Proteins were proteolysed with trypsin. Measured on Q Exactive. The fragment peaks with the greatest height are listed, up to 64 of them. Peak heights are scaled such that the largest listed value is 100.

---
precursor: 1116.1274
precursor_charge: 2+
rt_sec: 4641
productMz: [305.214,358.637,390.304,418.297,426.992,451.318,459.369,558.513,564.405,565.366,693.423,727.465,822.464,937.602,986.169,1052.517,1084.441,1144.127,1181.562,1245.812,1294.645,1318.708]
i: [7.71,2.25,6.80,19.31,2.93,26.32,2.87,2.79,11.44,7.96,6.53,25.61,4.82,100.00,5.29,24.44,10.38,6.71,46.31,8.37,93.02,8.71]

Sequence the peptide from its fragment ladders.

In neutral form, the 2+ precursor at m/z 1116.1274 has a mass of 2230.240 Da.

Beginning at water plus a proton (19.018), read the y ions from the C-terminus:
y1 451.318: +432.300 = K(+304.21)
y2 564.405: +113.087 = L/I
y3 727.465: +163.060 = Y
y5 937.602: +210.137 = maybe L/I + P; order not shown
MH+ - last y ion: 1293.65 = an unread stretch

From a start of one proton (1.007), the b ions read from the N-terminal end:
b1 418.297: +417.290 = L/I with the terminal +304.21
b2 565.366: +147.069 = F
b3 693.423: +128.057 = Q
b4 822.464: +129.041 = E
b6 1052.517: +230.053 = possibly D + D
b7 1181.562: +129.045 = E
b8 1294.645: +113.083 = L/I

Combined: [TMTpro]-LFQE{230.053}EL{210.137}YLK[TMTpro]. These steps give only the mass of each gap. L = Leu or Ile.

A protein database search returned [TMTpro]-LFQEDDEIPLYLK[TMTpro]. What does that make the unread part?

- DD: calculated 230.054, observed 230.053
- PL: calculated 210.137, observed 210.137
Its calculated mass is 2230.238 Da, and the precursor gives 2230.240.

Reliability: very high, 99%
Matched peaks: y5 (937.602), b8 (1294.645), b7 (1181.562), y1 (451.318), y3 (727.465), b6 (1052.517), b1 (418.297), y2 (564.405), b2 (565.366), tag ion (305.214), a1 (390.304), b3 (693.423), b4 (822.464)